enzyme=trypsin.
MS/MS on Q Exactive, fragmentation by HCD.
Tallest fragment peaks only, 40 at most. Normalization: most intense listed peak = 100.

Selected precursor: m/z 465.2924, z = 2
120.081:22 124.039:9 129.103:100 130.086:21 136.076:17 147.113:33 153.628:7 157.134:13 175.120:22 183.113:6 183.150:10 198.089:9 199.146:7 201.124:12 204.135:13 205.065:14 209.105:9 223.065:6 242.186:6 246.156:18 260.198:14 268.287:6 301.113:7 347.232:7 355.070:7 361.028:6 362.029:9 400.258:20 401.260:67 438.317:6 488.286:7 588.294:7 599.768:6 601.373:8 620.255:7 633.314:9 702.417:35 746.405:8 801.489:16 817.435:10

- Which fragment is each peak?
  - 175.120: y1
- 246.156: y2
- 488.286: y4
- 601.373: y5
- 702.417: y6
- 801.489: y7

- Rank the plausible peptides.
  KVTIIEAR [0.99]

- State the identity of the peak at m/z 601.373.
  The peak at m/z 601.373 is y5: the last 5 residues (IIEAR), charge 1+.